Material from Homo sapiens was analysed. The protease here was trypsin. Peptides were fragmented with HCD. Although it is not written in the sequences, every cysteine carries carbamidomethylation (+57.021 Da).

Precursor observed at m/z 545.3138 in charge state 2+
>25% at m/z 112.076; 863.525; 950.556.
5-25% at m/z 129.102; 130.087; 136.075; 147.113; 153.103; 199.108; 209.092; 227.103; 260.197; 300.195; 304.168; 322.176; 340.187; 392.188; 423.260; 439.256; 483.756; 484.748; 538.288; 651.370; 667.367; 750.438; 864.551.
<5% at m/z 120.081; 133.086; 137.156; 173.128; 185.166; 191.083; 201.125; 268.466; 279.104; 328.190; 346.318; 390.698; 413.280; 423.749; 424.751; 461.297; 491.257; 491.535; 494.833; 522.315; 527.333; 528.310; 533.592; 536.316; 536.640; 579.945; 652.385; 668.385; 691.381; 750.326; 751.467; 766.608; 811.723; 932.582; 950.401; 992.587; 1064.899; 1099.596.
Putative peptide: (ac)-PSLVIDYLK
Confidence: very high, 99%
Mods: acetylation on the N-terminus
Matched intensity: 75%
Bond coverage: 8 of 8
Source protein: Protein mono-ADP-ribosyltransferase PARP14 (PARP14, Q460N5)
Organism: Homo sapiens
Matched peaks:
a1 112.076
y1-H2O 129.102
y1-NH3 130.087
Imm-Y 136.075
y1 147.113
internal SL-CO 173.128
a2 199.108
internal SL 201.125
b2-H2O 209.092
b2 227.103
y2 260.197
b3-H2O 322.176
b3 340.187
y3 423.260
y7-NH3++ 423.749
b4 439.256
y4 538.288
y5 651.370
b6 667.367
y6 750.438
y7 863.525
y8 950.556